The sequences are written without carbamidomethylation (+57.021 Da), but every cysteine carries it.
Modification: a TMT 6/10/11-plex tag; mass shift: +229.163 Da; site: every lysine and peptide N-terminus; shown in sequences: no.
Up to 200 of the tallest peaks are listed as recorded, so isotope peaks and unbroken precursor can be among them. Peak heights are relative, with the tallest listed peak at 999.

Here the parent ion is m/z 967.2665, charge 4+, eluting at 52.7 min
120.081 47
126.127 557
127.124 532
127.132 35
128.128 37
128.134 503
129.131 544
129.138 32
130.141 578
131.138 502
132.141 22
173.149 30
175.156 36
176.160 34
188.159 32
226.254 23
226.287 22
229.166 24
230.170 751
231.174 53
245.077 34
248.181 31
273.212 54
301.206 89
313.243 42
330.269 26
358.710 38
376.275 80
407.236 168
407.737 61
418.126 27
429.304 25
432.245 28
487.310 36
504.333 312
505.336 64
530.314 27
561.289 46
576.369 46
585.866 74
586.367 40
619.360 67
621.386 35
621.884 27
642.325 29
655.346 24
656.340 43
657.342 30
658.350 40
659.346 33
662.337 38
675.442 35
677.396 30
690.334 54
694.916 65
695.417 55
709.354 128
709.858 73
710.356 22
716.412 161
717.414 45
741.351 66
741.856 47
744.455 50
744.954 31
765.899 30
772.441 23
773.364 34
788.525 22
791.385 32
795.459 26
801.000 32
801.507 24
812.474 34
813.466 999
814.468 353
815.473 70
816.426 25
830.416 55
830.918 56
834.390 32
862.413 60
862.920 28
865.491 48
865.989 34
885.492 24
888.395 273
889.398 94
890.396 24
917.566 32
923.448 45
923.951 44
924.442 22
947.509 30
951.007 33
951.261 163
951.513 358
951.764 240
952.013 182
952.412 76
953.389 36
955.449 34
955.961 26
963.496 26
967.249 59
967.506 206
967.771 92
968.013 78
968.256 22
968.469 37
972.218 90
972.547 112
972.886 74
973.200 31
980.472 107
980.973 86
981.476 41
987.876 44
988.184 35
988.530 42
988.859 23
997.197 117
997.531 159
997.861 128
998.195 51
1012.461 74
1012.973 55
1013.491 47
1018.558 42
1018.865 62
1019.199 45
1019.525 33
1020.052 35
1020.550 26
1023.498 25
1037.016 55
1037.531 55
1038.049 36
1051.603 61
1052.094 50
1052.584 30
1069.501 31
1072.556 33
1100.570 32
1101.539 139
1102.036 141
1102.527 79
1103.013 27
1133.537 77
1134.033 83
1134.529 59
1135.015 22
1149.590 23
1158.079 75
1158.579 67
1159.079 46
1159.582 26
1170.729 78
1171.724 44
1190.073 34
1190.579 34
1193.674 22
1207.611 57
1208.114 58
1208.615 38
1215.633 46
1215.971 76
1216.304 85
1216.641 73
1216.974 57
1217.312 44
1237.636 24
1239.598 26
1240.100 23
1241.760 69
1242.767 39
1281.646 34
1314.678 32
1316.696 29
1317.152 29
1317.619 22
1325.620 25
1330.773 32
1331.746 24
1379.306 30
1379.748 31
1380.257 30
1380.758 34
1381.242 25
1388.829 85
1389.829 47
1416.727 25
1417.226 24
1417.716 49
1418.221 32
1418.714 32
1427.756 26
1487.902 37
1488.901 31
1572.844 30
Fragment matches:
120.081 imm(F)
126.127 reporter ion
127.124 reporter ion
127.132 reporter ion
128.128 reporter ion
128.134 reporter ion
129.131 reporter ion
129.138 reporter ion
130.141 reporter ion
131.138 reporter ion
132.141 reporter ion M+1
230.170 whole tag
231.174 whole tag M+1
273.212 a1
301.206 b1
358.710 y4^2
376.275 y1
407.236 y5^2
407.737 y5^2 M+1
429.304 internal-AK
432.245 b2
487.310 y2-17
504.333 y2
505.336 y2 M+1
530.314 internal-N[Deamidated]GK
561.289 b3
576.369 internal-FAK
585.866 y6^2
586.367 y6^2 M+1
619.360 y3
621.386 y7^2
621.884 y7^2 M+1
662.337 a4
675.442 internal-VFAK
690.334 b4
694.916 y8^2
695.417 y8^2 M+1
716.412 y4
717.414 y4 M+1
741.351 b9^2
741.856 b9^2 M+1
744.455 y9^2
744.954 y9^2 M+1
773.364 b5-64
795.459 y5-18
801.000 y10^2
801.507 y10^2 M+1
813.466 y5
814.468 y5 M+1
815.473 y5 M+2
862.413 b11^2
862.920 b11^2 M+1
888.395 b6-64
889.398 b6-64 M+1
890.396 b6-64 M+2
951.261 precursor-64^4
951.513 precursor-64^4 M+1
951.764 precursor-64^4 M+2
952.013 precursor-64^4 M+3
955.449 b13^2
972.218 y20^3
972.547 y20^3 M+1
972.886 y20^3 M+2
1012.461 b14^2
1133.537 b16^2
1134.033 b16^2 M+1
1134.529 b16^2 M+2
1170.729 y6
1171.724 y6 M+1
1190.073 b17^2
1190.579 b17^2 M+1
1239.598 b18^2
1240.100 b18^2 M+1
1241.760 y7
1242.767 y7 M+1
1388.829 y8
1389.829 y8 M+1
1487.902 y9
1488.901 y9 M+1
Leading candidate: AMEEM[Oxidation]N[Deamidated]GKDLEGENIEIVFAKPPDQK 95%
Modifications: oxidation on M5 and deamidation on N6
Calculated monoisotopic mass: 3865.0301 Da
Error: +1.8 ppm
Protein: Heterogeneous nuclear ribonucleoprotein Q (SYNCRIP, O60506)
Protein positions: 387-412
Organism: Homo sapiens
Measured neutral mass: 3865.037 Da

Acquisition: The specimen is from Homo sapiens. Sample details: strain: SaOS-2; material: osteosarcoma cells; tmt mix: MST4 overexpression and empty vector control, three replicates each. Digestion enzyme: trypsin. Mass spectrometer: Orbitrap Fusion. Fragmentation method: HCD.